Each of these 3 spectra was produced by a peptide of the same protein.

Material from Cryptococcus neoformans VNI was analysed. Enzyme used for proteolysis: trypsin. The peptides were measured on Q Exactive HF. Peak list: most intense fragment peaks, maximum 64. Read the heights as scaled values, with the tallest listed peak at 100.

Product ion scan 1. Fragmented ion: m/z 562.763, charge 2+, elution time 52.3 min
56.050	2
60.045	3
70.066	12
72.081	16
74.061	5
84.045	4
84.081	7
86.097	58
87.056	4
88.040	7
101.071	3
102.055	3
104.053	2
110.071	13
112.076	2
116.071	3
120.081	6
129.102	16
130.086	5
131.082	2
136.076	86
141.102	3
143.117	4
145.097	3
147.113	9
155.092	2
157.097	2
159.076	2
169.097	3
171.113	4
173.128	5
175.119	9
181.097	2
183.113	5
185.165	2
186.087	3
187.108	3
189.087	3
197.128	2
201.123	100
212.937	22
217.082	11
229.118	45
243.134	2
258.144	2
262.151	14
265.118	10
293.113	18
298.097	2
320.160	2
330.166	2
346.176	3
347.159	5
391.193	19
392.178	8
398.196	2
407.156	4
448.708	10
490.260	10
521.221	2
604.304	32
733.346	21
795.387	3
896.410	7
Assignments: 60.05 immonium S | 72.08 immonium V | 84.05 immonium E-H2O | 86.10 immonium L/I | 87.06 immonium N | 88.04 a1 | 102.06 immonium E | 136.08 immonium Y | 175.12 y1 | 189.09 internal ES-CO | 201.12 a2 | 217.08 internal ES | 229.12 b2 | 262.15 y2 | 265.12 internal YE-CO | 293.11 internal YE | 391.19 y3 | 392.18 b3 | 407.16 internal YEN | 448.71 y7^2+ | 490.26 y4 | 521.22 b4 | 604.30 y5 | 733.35 y6 | 896.41 y7
Putative peptide: DLYENVESR (almost certain)

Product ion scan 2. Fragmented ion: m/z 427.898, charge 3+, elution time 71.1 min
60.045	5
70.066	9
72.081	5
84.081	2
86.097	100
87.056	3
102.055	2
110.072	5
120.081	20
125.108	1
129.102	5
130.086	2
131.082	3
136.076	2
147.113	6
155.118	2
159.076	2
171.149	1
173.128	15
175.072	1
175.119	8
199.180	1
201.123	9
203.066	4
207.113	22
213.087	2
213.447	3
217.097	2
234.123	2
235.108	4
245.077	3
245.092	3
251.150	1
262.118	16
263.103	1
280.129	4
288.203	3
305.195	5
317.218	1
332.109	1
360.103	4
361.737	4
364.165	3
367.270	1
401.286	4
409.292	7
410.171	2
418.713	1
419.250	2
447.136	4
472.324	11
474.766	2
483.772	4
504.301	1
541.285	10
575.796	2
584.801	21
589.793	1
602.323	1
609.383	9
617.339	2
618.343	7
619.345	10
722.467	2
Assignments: 60.05 immonium S | 86.10 immonium L/I | 102.06 immonium E | 110.07 immonium H | 173.13 a2 | 175.07 internal SD-CO | 175.12 y1 | 201.12 b2 | 203.07 internal SD | 245.08 internal DE | 251.15 internal LH | 288.20 y2 | 305.20 y5^2+ | 332.11 internal SDE | 360.10 internal DED | 361.74 y6^2+ | 401.29 y3 | 419.25 y7^2+ | 447.14 internal SDED | 472.32 y4 | 474.77 y8-H2O^2+ | 483.77 y8^2+ | 541.29 y9^2+ | 575.80 y10-H2O^2+ | 584.80 y10^2+ | 609.38 y5 | 722.47 y6
Putative peptide: LSDEDLHALIR (almost certain)

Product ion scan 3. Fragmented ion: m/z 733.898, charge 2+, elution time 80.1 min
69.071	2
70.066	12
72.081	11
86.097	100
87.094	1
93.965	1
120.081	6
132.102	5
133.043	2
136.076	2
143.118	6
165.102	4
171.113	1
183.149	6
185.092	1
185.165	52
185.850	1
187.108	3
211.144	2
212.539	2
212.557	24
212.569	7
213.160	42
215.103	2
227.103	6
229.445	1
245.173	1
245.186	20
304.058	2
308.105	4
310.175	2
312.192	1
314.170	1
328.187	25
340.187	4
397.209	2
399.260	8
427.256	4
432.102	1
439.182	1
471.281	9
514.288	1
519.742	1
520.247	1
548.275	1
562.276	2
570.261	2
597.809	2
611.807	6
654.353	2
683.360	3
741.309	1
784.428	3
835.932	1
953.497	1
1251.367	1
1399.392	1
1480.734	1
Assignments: 70.07 immonium P | 72.08 immonium V | 86.10 immonium L/I | 132.10 y1 | 185.17 a2 | 187.11 internal VS | 213.16 b2 | 215.10 internal VD | 227.10 internal PE | 245.19 y2 | 310.18 b3-H2O | 314.17 internal VDV | 328.19 b3 | 340.19 internal PEI | 399.26 a4 | 427.26 b4 | 439.18 internal PDPE | 471.28 y4 | 514.29 b5 | 611.81 b11^2+ | 683.36 y6 | 784.43 b7 | 953.50 y8
Putative peptide: IVDVSNRPDPEIL (almost certain)

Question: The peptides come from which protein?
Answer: NAD-specific glutamate dehydrogenase (CNAG_00879, J9VU39).

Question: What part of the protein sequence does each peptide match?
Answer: LSDEDLHALIR (473-483), IVDVSNRPDPEIL (642-654), DLYENVESR (984-992).

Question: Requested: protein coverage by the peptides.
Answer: Coverage by residue: 33 of 1056 (3%).